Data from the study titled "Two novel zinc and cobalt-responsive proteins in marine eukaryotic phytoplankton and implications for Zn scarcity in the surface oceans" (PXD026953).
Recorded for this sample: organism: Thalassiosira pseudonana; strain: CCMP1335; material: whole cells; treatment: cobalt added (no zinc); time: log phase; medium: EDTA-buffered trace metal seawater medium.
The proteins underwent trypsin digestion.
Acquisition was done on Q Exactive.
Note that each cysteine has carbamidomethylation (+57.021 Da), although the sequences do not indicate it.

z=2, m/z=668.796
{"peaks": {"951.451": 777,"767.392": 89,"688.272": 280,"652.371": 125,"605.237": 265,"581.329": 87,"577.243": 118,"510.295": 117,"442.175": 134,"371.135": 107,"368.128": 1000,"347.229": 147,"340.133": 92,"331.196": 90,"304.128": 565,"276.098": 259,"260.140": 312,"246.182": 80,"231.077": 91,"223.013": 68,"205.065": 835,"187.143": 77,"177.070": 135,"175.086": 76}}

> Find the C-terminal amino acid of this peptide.
It is lysine (K).

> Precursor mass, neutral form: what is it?
By the relation M = (m/z − 1.00728) × 2, M is 1335.577 Da.

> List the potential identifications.
1. M[Oxidation]GYWDASYTVK: very strong

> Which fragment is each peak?
177.070: a_2
205.065: b_2
246.182: y_2
304.128: b_3-CH4SO
340.133: a_3
347.229: y_3
368.128: b_3
510.295: y_4
605.237: b_5-CH4SO
951.451: y_8-H2O

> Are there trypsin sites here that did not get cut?
None present.

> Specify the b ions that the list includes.
b2 and b3.

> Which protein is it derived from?
Ribulose bisphosphate carboxylase large chain (A0A5Q5ADK7, Pseudo-nitzschia delicatissima), residues 14 to 24 (other genes whose proteins hold it: 4).

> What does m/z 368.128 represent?
Ion b_3 is the peak at m/z 368.128: the first 3 residues (MGY), charge 1+.